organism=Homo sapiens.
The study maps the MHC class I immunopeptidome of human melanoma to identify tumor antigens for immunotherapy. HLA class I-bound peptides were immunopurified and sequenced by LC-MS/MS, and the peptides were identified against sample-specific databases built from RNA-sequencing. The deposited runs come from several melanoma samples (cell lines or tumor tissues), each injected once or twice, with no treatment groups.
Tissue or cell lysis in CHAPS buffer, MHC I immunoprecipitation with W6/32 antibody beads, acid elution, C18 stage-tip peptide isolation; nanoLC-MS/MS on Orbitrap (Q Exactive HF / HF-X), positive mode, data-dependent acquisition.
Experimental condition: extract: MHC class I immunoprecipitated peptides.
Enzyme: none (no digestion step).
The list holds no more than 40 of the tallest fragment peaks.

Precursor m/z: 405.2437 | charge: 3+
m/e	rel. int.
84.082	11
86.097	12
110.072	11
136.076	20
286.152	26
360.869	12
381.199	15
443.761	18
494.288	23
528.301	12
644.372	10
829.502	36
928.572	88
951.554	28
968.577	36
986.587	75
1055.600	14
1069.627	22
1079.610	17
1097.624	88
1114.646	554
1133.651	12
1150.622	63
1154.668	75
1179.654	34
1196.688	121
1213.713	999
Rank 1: REKRELRQV - fairly confident, 90%
Theoretical neutral mass: 1212.7051 Da
Explained intensity: 50%
Bonds covered: 3 of 8
From protein: Zinc phosphodiesterase ELAC protein 2 (ELAC2, Q9BQ52)
Location: 782-790
Organism: Homo sapiens
Precursor neutral mass: 1212.709 Da
Peak identities: K-NH3 immonium (84.08), L/I immonium (86.10), b2 (286.15), y5 (644.37), y7 (928.57), b7-NH3 (951.55), b7 (968.58), b8-NH3 (1079.61), precursor (1213.71)